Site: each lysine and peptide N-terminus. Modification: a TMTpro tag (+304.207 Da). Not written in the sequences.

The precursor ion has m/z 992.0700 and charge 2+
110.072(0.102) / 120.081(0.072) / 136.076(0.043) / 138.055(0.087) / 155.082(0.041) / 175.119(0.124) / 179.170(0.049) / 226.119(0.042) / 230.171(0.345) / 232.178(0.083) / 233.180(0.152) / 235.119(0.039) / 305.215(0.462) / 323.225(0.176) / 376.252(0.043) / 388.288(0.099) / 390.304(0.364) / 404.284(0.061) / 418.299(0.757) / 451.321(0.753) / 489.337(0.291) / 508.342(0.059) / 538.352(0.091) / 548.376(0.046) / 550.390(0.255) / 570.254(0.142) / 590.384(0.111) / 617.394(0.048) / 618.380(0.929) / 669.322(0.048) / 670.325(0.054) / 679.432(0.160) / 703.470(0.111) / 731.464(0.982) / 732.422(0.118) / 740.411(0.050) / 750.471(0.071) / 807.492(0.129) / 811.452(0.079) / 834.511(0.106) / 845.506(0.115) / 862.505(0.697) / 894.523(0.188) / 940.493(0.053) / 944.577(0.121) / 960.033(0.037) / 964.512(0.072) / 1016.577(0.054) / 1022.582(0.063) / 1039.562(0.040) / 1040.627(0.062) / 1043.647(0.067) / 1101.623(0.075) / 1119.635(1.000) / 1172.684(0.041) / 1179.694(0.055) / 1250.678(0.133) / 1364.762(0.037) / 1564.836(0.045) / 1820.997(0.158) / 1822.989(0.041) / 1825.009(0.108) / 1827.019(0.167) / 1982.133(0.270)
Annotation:
mz,ion
451.32,y1
538.35,y2
740.41,y4
811.45,y5
940.49,y6
1039.56,y7
418.30,b1
489.34,b2
617.39,b3
732.42,b4
845.51,b5
944.58,b6
1043.65,b7
1172.68,b8
390.30,a1
305.22,whole tag
Peptide call: LAQDLVVEASDSK (confidence 0.99)
Elemental formula: C74[13C]14H149N17[15N]4O29
Calculated mass: 1982.1181 Da
Matched intensity: 30%
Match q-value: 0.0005
From protein: Dystonin (DST, Q03001)
Residues: 5124-5136
Organism: Homo sapiens
Measured neutral mass: 1982.125 Da
Stretches of unproven order: S10-D11

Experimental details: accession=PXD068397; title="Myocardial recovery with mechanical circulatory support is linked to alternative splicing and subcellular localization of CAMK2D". Sample species: Homo sapiens. Proteins were digested with trypsin. The experiment used Q Exactive HF-X as its mass spectrometer. Charge deconvolution was applied to those fragments whose charge was readable.